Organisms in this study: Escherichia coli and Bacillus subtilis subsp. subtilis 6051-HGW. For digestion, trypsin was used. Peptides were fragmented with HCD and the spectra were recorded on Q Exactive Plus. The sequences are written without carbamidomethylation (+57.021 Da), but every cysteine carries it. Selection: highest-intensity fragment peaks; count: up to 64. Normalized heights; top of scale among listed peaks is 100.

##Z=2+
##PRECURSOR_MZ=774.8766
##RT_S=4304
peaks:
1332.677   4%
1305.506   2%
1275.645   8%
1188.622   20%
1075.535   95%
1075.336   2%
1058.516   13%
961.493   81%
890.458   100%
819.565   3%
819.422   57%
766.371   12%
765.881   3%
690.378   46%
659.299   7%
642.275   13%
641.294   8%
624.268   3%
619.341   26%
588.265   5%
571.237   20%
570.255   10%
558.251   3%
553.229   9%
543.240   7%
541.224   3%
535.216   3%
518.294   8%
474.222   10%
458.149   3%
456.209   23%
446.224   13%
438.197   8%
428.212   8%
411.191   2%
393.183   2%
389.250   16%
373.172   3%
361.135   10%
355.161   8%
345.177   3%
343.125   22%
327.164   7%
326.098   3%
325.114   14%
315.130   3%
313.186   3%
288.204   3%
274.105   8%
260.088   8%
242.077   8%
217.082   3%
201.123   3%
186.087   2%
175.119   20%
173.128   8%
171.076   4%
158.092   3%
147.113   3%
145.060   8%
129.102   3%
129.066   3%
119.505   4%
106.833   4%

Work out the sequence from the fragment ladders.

Precursor at m/z 774.8766 and 2+, hence neutral mass 1547.739 Da.

y series, read from the C-terminus, starting from water plus a proton (19.018):
y1 175.119: +156.101 = R
y2 288.204: +113.085 = L/I
y3 389.250: +101.046 = T
y4 518.294: +129.044 = E
y5 619.341: +101.047 = T
y6 690.378: +71.037 = A
y7 819.422: +129.044 = E
y8 890.458: +71.036 = A
y9 961.493: +71.035 = A
y10 1075.535: +114.042 = N
y11 1188.622: +113.087 = L/I
y12 1275.645: +87.023 = S
y13 1332.677: +57.032 = G
Last y -> MH+ (whole peptide): 216.07 = a gap that may be D + T, or E + S (this step gives no order)

From the N-terminus, the b series, with one proton (1.007) as its origin:
b2 217.082: +216.075 = a gap that may be D + T, or E + S (this step gives no order)
b3 274.105: +57.023 = G
b4 361.135: +87.030 = S
b5 474.222: +113.087 = L/I
b6 588.265: +114.043 = N
b7 659.299: +71.034 = A

Combined: [216.075 Da]GSLNAAEATETLR. These steps give only the mass of each gap. Read L as L or I.

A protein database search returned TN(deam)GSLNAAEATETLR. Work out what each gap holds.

- TN(deam): calculated 216.075, observed 216.075
The peptide's calculated mass is 1547.743 Da.

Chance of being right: 0.98
Marked peaks: 175.119 is y1 | 288.204 is y2 | 389.250 is y3 | 518.294 is y4 | 619.341 is y5 | 690.378 is y6 | 819.422 is y7 | 890.458 is y8 | 961.493 is y9 | 1075.535 is y10 | 1188.622 is y11 | 1275.645 is y12 | 1332.677 is y13 | 217.082 is b2 | 274.105 is b3 | 361.135 is b4 | 474.222 is b5 | 588.265 is b6 | 659.299 is b7 | 158.092 is y1-NH3 | 1058.516 is y10-NH3 | 343.125 is b4-H2O | 456.209 is b5-H2O | 570.255 is b6-H2O | 571.237 is b6-NH3 | 641.294 is b7-H2O | 642.275 is b7-NH3 | 446.224 is a5 | 765.881 is p-H2O++ | 766.371 is p-NH3++ | 145.060 is internal GS | 173.128 is internal SL-CO | 186.087 is internal NA | 201.123 is internal SL | 242.077 is internal N(deam)GS-H2O | 260.088 is internal N(deam)GS | 373.172 is internal N(deam)GSL